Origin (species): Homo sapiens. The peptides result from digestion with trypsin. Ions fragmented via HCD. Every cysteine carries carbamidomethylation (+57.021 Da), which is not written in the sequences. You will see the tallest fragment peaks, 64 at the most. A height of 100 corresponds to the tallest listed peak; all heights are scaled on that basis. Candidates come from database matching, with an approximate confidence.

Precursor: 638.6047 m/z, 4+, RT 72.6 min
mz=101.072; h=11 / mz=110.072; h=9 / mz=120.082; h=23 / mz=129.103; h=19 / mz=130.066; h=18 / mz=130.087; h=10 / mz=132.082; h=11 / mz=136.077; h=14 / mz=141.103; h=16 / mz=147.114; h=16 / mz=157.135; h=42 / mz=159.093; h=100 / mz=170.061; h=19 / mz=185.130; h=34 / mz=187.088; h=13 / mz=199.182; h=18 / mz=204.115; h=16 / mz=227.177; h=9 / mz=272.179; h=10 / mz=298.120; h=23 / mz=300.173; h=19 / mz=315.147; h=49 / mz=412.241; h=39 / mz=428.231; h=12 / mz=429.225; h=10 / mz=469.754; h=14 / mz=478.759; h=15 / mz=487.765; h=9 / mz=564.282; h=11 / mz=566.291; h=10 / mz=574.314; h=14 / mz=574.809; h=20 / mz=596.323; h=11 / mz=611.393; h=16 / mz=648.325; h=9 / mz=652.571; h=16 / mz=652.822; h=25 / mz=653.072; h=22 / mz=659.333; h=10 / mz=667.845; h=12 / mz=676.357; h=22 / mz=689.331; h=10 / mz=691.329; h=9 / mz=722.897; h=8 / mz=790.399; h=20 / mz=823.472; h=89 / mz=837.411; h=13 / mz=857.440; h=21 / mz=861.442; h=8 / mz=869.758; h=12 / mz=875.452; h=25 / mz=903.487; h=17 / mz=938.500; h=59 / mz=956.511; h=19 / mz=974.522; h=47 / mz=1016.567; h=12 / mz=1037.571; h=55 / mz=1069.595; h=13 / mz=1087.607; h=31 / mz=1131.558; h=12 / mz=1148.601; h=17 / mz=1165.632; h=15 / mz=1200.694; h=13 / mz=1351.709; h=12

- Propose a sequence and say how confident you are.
  1. LATGSKDTTVIIWQVDPDTHLLK (0.99)

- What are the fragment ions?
  immonium Q = 101.072; immonium H = 110.072; y1-H2O = 129.103; y1-NH3 = 130.087; y1 = 147.114; a2 = 157.135; immonium W = 159.093; b2 = 185.130; internal II-CO = 199.182; internal II = 227.177; internal IW-CO = 272.179; internal IW = 300.173; internal WQ = 315.147; y7²⁺ = 412.241; internal IWQ = 428.231; b9-H2O²⁺ = 429.225; y8²⁺ = 469.754; b10-H2O²⁺ = 478.759; b10²⁺ = 487.765; internal PDTHL = 564.282; y10-H2O²⁺ = 574.314; y10-NH3²⁺ = 574.809; y5 = 611.393; y11-NH3²⁺ = 667.845; y11²⁺ = 676.357; y7 = 823.472; b9-H2O = 857.440; b9 = 875.452; y8 = 938.500; b10-H2O = 956.511; b10 = 974.522; y9 = 1037.571; b11-H2O = 1069.595; b11 = 1087.607; y10-NH3 = 1148.601; y10 = 1165.632; b12 = 1200.694; y11 = 1351.709

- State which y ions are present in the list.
  y1, y5, y7, y8, y9, y10 and y11.

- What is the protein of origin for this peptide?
  WD repeat-containing protein 26 (WDR26, Q9H7D7), residues 370 to 392.

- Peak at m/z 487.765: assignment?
  The peak at m/z 487.765 comes from b10²⁺, that is, the first 10 residues (LATGSKDTTV), charge 2+.